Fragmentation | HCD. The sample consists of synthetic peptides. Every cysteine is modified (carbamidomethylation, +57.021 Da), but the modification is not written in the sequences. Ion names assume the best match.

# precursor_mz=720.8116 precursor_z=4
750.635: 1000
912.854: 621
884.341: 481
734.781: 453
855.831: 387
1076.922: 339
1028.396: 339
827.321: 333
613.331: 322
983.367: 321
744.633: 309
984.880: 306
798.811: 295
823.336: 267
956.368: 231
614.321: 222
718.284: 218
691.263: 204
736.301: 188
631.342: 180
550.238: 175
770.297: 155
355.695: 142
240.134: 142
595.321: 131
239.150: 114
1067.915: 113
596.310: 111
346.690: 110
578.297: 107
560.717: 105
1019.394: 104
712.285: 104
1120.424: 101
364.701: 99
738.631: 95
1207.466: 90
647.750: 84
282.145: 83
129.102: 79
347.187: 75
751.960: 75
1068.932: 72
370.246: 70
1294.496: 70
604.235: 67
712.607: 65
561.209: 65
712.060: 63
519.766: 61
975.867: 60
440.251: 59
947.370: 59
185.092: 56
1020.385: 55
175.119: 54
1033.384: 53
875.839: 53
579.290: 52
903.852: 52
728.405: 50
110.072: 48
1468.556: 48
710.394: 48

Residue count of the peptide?
It contains 30 residues.

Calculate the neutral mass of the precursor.
First m/z − 1.00728, then × 4: 2879.217 Da.

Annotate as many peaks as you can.
110.072 is imm(H), 175.119 is y(1), 185.092 is int. SP, 239.150 is b(2)-H2O, 240.134 is b(2)-NH3, 282.145 is int. SPP, 355.695 is b(7)-H2O^2, 364.701 is b(7)^2, 370.246 is b(3), 440.251 is b(4)-NH3, 519.766 is b(11)-H2O^2, 550.238 is y(4), 560.717 is y(9)^2, 604.235 is y(10)^2, 613.331 is b(6)-H2O, 631.342 is b(6), 647.750 is y(11)^2, 691.263 is y(12)^2, 718.284 is y(23)^3, 734.781 is y(13)^2, 736.301 is y(6), 750.635 is y(24)^3, 770.297 is y(14)^2, 798.811 is y(15)^2, 823.336 is y(7), 827.321 is y(16)^2, 855.831 is y(17)^2, 884.341 is y(18)^2, 903.852 is y(19)-H2O^2, 912.854 is y(19)^2, 947.370 is y(20)-H2O^2, 956.368 is y(20)^2, 975.867 is y(21)-H2O^2, 983.367 is y(8), 984.880 is y(21)^2, 1019.394 is y(22)-H2O^2, 1028.396 is y(22)^2, 1067.915 is y(23)-H2O^2, 1076.922 is y(23)^2, 1120.424 is y(9), 1207.466 is y(10), 1294.496 is y(11), 1468.556 is y(13)

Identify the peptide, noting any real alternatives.
QKLSSSPPSGSGGGGGASSSSHCSGESQCR (0.99)

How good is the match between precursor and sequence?
Computed m/z 720.8112, giving +0.5 ppm error.